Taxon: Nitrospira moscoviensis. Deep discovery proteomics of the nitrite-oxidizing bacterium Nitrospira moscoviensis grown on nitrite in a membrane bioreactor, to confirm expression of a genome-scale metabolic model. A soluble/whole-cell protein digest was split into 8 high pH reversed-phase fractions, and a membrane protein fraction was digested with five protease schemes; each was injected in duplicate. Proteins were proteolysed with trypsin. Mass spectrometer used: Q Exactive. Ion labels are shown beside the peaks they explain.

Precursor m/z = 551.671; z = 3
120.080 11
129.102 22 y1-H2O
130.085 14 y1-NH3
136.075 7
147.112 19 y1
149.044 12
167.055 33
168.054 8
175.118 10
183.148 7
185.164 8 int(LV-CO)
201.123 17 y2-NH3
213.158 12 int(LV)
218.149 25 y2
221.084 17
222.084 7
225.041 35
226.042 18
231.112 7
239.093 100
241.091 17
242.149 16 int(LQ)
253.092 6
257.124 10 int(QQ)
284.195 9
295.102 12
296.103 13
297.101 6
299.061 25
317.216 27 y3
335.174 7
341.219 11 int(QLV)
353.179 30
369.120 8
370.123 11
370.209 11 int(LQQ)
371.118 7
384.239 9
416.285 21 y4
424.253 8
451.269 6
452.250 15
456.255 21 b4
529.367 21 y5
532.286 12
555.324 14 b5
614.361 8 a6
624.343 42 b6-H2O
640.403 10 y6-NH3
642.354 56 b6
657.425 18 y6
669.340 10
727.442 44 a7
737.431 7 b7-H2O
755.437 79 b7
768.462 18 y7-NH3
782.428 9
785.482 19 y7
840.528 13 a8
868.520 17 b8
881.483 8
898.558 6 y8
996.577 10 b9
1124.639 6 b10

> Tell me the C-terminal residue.
K = lysine.

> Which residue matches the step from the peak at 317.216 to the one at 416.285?
The gap amounts to 99.069; the matching residue is valine (V) at residue mass 99.068.

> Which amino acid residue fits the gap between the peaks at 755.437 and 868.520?
That is a gap of 113.083, so it matches leucine or isoleucine (L/I) (residue mass 113.084).

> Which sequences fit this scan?
ARLDVSLLQQLVVAK [99%]

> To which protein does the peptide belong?
DUF1015 domain-containing protein (NITMOv2_3738, A0A0K2GH05), residues 351 to 365.